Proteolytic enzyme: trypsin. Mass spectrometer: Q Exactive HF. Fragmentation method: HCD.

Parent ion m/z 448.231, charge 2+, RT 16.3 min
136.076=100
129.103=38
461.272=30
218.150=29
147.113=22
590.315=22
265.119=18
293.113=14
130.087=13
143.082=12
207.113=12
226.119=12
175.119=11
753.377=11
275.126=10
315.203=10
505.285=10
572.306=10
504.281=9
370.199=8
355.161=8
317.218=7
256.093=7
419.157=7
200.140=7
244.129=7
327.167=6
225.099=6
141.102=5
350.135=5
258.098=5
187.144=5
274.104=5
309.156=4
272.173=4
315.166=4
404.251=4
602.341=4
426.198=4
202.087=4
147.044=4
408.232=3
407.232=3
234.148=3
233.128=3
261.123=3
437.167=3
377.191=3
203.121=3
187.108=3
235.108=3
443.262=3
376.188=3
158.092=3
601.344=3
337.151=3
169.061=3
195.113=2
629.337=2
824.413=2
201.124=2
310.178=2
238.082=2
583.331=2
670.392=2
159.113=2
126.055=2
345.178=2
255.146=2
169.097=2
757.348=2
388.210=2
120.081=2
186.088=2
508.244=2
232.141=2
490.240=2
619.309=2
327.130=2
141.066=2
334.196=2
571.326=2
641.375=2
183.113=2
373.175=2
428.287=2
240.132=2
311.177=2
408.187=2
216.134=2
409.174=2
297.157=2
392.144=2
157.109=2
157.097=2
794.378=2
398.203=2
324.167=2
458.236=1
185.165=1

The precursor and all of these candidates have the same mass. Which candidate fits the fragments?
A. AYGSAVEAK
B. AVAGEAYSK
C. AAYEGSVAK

Selected: C, AAYEGSVAK.

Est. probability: 99%
Fragment ions: 147.113 y1 +K | 218.150 y2 +A | 317.218 y3 +V | 404.251 y4 +S | 461.272 y5 +G | 590.315 y6 +E | 753.377 y7 +Y | 377.191 y7^2 | 824.413 y8 +A | 143.082 b2 +AA | 129.103 y1-H2O | 130.087 y1-NH3 | 200.140 y2-H2O | 201.124 y2-NH3 | 443.262 y5-H2O | 572.306 y6-H2O | 159.113 internal-SV-CO | 169.097 internal-SV-H2O | 187.108 internal-SV | 207.113 internal-AY-CO | 226.119 internal-GSV-H2O | 235.108 internal-AY | 244.129 internal-GSV | 256.093 internal-EGS-H2O | 265.119 internal-YE-CO | 274.104 internal-EGS | 293.113 internal-YE | 315.166 internal-GSVA | 350.135 internal-YEG | 373.175 internal-EGSV | 437.167 internal-YEGS | 136.076 Imm-Y
Likely interfering peptide: HHIETGGGQLPAK (3+), giving 275.126 b2 | 315.203 y3 | 388.210 b3 | 428.287 y4 | 670.392 y7